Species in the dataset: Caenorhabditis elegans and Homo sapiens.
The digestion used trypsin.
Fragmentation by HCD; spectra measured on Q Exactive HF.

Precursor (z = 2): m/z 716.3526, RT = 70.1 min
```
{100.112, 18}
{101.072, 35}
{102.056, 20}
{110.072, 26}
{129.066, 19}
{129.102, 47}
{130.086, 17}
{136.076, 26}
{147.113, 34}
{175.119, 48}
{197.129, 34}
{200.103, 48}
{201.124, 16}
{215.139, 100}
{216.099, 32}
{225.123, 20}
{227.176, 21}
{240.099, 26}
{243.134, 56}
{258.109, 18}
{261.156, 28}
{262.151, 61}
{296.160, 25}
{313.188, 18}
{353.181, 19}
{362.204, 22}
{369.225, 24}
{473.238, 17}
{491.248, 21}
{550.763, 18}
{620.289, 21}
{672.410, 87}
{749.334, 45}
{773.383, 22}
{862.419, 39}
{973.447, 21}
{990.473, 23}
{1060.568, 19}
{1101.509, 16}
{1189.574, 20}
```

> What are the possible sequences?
{"ELAQQIEEETNK": "99%"}

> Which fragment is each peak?
215.139 a2, 243.134 b2, 200.103 int AQ, 129.102 y1-H2O, 749.334 y6, 862.419 y7, 101.072 Imm-Q, 147.113 y1, 216.099 int TN, 261.156 y2, 296.160 b3-H2O, 990.473 y8, 362.204 y3, 491.248 y4, 973.447 y8-NH3, 620.289 y5, 102.056 a1, 1189.574 y10, 225.123 b2-H2O, 550.763 y9-H2O 2+, 313.188 int LAQ, 473.238 y4-H2O, 130.086 y1-NH3, 1101.509 y9-NH3

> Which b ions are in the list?
b2.

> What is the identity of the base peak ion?
Peak at m/z 215.139, assigned a2: the first 2 residues (EL), charge 1+, minus CO.

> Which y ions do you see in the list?
y1, y2, y3, y4, y5, y6, y7, y8 and y10.